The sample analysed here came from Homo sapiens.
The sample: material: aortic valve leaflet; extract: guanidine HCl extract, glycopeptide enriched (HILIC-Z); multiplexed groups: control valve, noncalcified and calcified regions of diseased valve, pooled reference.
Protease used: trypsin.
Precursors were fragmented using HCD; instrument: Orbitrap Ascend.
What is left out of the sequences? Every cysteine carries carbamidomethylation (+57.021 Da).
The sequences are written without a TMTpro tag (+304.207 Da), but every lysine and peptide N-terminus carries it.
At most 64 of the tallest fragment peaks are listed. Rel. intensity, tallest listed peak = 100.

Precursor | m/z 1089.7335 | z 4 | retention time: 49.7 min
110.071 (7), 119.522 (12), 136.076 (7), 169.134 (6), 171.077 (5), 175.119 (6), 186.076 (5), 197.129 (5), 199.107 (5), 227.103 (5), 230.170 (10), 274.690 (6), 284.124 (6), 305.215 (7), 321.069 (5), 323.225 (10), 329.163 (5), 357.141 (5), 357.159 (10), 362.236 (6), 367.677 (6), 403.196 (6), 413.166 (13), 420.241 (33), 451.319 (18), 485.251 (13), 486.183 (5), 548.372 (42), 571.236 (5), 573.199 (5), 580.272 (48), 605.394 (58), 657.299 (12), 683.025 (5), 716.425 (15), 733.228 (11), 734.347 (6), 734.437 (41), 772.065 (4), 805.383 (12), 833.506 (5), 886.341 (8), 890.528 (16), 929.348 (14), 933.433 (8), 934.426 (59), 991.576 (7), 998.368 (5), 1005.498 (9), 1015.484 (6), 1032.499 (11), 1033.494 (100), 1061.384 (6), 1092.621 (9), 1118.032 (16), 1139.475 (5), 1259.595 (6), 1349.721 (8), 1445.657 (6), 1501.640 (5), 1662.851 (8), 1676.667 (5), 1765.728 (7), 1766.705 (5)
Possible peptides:
- N[+0.9840]CPGAEVPEGECCPVCPDGSESPTDQETTGVEGPK, very high
Mods: deamidation on N1 | Elemental formula: C165[13C]14H281N43[15N]4O70S4 | Theoretical neutral mass: 4354.9107 Da | Precursor mass error: -1.3 ppm | Matched intensity: 77% | Bonds covered: 20 of 34 | Protein match: Collagen alpha-1(I) chain (COL1A1, P02452) | Residues: 80-114 | Protein's organism: Homo sapiens | Observed mass: 4354.905 Da | Residues the ladder does not order: P3-G4, P8-E9, G10-E11, P14-C16, P17-S22, P23-D25, Q26-E27
Fragment assignments:
110.071 7 ?
119.522 12 ?
136.076 7 ?
169.134 6 int. VP-CO
171.077 5 ?
175.119 6 ?
186.076 5 ?
197.129 5 int. VP
199.107 5 int. PT
227.103 5 int. PE
230.170 10 ?
274.690 6 y_2++
284.124 6 int. PEG
305.215 7 intact tag
321.069 5 int. CC
323.225 10 ?
329.163 5 ?
357.141 5 int. PDGS
357.159 10 int. CPV
362.236 6 ?
367.677 6 ?
403.196 6 ?
413.166 13 int. PEGE
420.241 33 b_1
451.319 18 y_1
485.251 13 ?
486.183 5 int. PDGSE
548.372 42 y_2
571.236 5 int. PTDQE
573.199 5 int. PEGEC
580.272 48 b_2
605.394 58 y_3
657.299 12 ?
683.025 5 ?
716.425 15 y_4-H2O
733.228 11 int. PEGECC
734.347 6 b_4
734.437 41 y_4
772.065 4 ?
805.383 12 b_5
833.506 5 y_5
886.341 8 ?
890.528 16 y_6
929.348 14 ?
933.433 8 ?
934.426 59 b_6
991.576 7 y_7
998.368 5 ?
1005.498 9 a_7
1015.484 6 b_7-H2O
1032.499 11 ?
1033.494 100 b_7
1061.384 6 ?
1092.621 9 y_8
1118.032 16 y_19++
1139.475 5 ?
1259.595 6 b_9
1349.721 8 y_10
1445.657 6 b_11
1501.640 5 ?
1662.851 8 y_13
1676.667 5 ?
1765.728 7 b_13
1766.705 5 ?